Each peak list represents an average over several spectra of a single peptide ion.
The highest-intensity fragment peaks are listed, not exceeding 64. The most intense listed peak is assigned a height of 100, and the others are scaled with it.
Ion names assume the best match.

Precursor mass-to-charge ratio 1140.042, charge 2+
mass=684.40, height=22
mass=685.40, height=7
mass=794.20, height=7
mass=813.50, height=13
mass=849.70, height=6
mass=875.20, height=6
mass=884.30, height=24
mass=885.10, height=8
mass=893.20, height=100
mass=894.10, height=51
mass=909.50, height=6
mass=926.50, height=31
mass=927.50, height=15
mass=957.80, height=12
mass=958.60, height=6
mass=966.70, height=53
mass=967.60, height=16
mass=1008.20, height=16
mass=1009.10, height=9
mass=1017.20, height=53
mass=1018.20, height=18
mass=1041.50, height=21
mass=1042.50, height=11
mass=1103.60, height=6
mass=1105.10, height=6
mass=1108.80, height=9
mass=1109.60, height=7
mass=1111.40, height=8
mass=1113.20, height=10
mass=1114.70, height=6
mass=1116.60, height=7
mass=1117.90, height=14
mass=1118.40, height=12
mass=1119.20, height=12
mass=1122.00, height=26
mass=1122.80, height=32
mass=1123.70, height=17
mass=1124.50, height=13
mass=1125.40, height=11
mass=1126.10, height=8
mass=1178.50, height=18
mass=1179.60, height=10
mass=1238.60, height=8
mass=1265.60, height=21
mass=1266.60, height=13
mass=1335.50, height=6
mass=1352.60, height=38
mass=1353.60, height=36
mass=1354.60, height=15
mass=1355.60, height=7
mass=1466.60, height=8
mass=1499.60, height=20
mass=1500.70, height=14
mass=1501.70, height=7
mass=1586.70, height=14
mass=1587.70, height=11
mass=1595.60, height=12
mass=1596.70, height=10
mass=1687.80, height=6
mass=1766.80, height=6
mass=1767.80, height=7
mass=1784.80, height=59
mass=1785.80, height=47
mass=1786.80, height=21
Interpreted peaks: 684.40 is y5, 813.50 is y6 +E, 926.50 is y7 +L, 1041.50 is y8 +D, 1178.50 is y9 +H, 1265.60 is y10 +S, 1352.60 is y11 +S, 1499.60 is y12 +F, 1586.70 is y13 +S, 1687.80 is y14 +T, 1784.80 is y15 +P, 893.20 is y15^2+, 966.70 is y16^2+ +F, 1017.20 is y17^2+ +T, 927.50 is b8, 1238.60 is b11 +SSH, 1466.60 is b13 +DL, 1595.60 is b14 +E, 1766.80 is y15-H2O, 685.40 is y5 isotope, 1042.50 is y8 isotope, 1179.60 is y9 isotope, 1266.60 is y10 isotope, 1500.70 is y12 isotope, 1587.70 is y13 isotope, 1596.70 is b14 isotope, 1785.80 is y15 isotope
First choice: FVTFPTSFSSHDLENFFTR
Estimated confidence: almost certain, 99%
Other possibilities: none
Chemical formula: C107H147N25O31; Intensity explained: 57%; Stretches of unproven order: F1-V2, N15-R19

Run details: The material is from Rattus norvegicus. The spectra were recorded with CID fragmentation. Expect fragment mass errors of up to 0.5 m/z.